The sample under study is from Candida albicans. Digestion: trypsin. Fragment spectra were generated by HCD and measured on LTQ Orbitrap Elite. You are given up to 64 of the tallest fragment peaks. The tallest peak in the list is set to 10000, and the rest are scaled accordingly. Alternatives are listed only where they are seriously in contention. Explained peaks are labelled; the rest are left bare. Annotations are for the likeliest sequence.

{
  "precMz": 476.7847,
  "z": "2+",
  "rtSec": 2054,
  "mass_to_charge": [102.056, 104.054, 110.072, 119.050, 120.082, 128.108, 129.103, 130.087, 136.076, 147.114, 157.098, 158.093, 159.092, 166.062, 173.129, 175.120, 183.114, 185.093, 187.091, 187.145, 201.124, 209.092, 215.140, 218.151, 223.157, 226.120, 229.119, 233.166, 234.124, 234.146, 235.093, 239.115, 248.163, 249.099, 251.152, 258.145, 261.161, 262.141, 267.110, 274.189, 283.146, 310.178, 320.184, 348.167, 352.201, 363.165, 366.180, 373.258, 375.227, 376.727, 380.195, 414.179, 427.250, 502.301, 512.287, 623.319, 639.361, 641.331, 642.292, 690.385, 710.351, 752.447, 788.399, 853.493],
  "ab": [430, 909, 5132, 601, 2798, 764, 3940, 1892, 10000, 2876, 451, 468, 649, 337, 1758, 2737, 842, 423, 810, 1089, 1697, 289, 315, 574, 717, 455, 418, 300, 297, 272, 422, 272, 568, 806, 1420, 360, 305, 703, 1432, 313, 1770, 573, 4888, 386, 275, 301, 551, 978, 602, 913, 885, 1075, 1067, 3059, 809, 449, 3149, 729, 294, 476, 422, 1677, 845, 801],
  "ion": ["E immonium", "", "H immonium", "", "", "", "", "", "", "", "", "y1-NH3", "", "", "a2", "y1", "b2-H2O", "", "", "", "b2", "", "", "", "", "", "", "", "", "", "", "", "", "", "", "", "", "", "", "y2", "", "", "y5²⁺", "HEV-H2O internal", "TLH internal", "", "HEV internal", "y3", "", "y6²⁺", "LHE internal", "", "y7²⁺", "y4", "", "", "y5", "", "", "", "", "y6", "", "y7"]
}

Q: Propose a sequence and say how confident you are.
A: VTLHEVVR (confident, 99%)

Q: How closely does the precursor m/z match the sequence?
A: Error +4.9 ppm vs. calculated m/z 476.7824.